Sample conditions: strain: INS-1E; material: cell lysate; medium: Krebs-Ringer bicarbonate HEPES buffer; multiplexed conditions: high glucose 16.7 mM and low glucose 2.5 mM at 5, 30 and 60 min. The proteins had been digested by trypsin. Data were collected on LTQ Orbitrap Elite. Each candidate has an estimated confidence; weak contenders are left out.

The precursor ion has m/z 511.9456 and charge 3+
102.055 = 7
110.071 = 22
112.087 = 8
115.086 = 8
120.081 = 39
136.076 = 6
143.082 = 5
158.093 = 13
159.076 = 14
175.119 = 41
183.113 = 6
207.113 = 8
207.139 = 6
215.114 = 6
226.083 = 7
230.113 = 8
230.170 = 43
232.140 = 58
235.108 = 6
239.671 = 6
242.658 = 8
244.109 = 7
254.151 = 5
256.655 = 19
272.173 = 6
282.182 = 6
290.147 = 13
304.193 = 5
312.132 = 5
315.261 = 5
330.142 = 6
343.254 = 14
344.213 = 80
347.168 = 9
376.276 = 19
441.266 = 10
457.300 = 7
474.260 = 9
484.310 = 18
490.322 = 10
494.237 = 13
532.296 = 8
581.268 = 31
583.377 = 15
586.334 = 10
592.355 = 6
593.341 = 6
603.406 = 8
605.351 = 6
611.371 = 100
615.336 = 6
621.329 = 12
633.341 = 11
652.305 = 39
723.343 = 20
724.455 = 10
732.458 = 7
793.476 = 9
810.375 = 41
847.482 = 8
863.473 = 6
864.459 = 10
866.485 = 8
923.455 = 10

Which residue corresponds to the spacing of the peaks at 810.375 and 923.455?
A residue mass of 113.084, that of leucine or isoleucine (L/I), matches the observed gap of 113.080.

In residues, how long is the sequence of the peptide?
It has 13 residues.

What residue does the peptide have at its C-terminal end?
Residue: arginine (R).

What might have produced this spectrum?
[TMT6plex]-NPAVLSAASFDGR 0.99

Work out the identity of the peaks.
611.37 (b4), 344.21 (b1), 232.14 (y2), 230.17 (tag ion), 810.38 (y8), 175.12 (y1), 120.08 (immonium F), 652.31 (y6), 581.27 (y5), 723.34 (y7), 484.31 (a3), 583.38 (a4), 159.08 (SA internal), 158.09 (y1-NH3), 494.24 (y4), 724.46 (b5), 441.27 (b2), 923.46 (y9), 347.17 (y3), 793.48 (b6-H2O), 112.09 (immonium R-NH3), 207.11 (SF-CO internal), 115.09 (AA-CO internal), 230.11 (SAA internal), 235.11 (SF internal), 330.14 (y3-NH3), 215.11 (y2-NH3), 143.08 (AA internal)

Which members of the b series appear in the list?
b1, b2, b4 and b5.

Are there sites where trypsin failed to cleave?
No missed cleavages.

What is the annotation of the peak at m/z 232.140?
m/z 232.140 represents y2, namely the last 2 residues (GR), charge 1+.

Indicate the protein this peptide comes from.
Protein transport protein Sec31A (Sec31a, Q9Z2Q1), residues 315 to 327.